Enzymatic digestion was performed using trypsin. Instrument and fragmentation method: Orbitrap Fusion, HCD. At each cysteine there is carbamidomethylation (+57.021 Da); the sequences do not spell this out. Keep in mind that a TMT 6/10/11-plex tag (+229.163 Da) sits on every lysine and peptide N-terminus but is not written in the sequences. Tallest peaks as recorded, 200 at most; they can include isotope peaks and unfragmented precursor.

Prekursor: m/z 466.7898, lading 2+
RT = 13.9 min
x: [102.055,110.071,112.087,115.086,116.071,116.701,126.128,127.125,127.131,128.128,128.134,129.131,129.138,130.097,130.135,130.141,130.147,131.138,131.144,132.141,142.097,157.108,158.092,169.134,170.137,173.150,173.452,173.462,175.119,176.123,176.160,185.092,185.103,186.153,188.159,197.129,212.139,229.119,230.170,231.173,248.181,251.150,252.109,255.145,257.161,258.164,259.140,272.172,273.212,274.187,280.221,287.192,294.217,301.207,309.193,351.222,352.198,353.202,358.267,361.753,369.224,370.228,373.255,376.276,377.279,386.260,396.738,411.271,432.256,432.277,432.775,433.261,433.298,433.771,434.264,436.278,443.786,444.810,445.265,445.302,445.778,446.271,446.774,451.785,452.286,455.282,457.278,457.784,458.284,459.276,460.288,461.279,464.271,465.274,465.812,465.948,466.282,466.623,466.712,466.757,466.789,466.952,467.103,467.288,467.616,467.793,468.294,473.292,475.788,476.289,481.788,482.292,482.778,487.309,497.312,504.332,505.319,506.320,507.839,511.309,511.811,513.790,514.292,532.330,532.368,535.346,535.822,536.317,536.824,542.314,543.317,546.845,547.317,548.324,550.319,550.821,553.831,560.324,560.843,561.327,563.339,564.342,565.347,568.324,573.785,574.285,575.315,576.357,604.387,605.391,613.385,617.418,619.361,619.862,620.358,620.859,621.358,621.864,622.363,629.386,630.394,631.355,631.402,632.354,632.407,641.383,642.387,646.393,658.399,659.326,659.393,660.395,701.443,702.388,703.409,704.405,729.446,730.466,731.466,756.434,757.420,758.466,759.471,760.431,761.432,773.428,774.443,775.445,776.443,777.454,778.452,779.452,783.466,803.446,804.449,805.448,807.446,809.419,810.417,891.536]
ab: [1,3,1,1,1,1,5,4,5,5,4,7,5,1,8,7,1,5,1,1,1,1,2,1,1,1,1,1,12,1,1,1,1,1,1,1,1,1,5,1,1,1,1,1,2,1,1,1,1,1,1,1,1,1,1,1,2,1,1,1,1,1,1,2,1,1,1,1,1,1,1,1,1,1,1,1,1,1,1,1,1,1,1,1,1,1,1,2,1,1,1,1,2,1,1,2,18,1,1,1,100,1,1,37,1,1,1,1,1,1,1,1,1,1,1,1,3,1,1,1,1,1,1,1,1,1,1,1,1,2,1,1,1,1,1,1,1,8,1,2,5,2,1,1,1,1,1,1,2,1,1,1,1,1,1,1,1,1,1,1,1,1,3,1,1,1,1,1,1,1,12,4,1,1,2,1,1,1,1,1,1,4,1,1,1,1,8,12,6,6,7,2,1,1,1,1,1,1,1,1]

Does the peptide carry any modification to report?
Nope.

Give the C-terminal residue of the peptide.
Arginine (R).

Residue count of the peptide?
The peptide is 7 residues long.

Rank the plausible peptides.
GVSSVVR
Posterior probability: 99%
Alternatives: none found

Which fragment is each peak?
175.119 (y1) | 274.187 (y2) | 373.255 (y3) | 460.288 (y4) | 547.317 (y5) | 646.393 (y6) | 287.192 (b1) | 386.260 (b2) | 473.292 (b3) | 560.324 (b4) | 659.393 (b5) | 758.466 (b6) | 157.108 (y1-H2O) | 158.092 (y1-NH3) | 257.161 (y2-NH3) | 455.282 (b3-H2O) | 542.314 (b4-H2O) | 641.383 (b5-H2O) | 358.267 (a2) | 445.302 (a3) | 532.330 (a4) | 631.402 (a5) | 730.466 (a6) | 457.784 (precursor-H2O++) | 466.789 (precursor++) | 112.087 (imm. R-NH3) | 230.170 (intact tag) | 126.128 (reporter ion) | 127.125 (reporter ion) | 127.131 (reporter ion) | 128.128 (reporter ion) | 128.134 (reporter ion) | 129.131 (reporter ion) | 129.138 (reporter ion) | 130.135 (reporter ion) | 130.141 (reporter ion) | 130.147 (reporter ion) | 131.138 (reporter ion) | 131.144 (reporter ion) | 132.141 (reporter ion iso1) | 176.123 (y1 iso1) | 231.173 (intact tag iso1) | 258.164 (y2-NH3 iso1) | 458.284 (precursor-H2O++ iso1) | 467.288 (precursor++ iso1) | 467.793 (precursor++ iso2) | 468.294 (precursor++ iso3) | 543.317 (b4-H2O iso1) | 548.324 (y5 iso1) | 561.327 (b4 iso1) | 632.407 (a5 iso1) | 642.387 (b5-H2O iso1) | 660.395 (b5 iso1) | 731.466 (a6 iso1) | 759.471 (b6 iso1)

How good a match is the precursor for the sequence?
The calculated m/z is 466.7900, so the error is -0.3 ppm.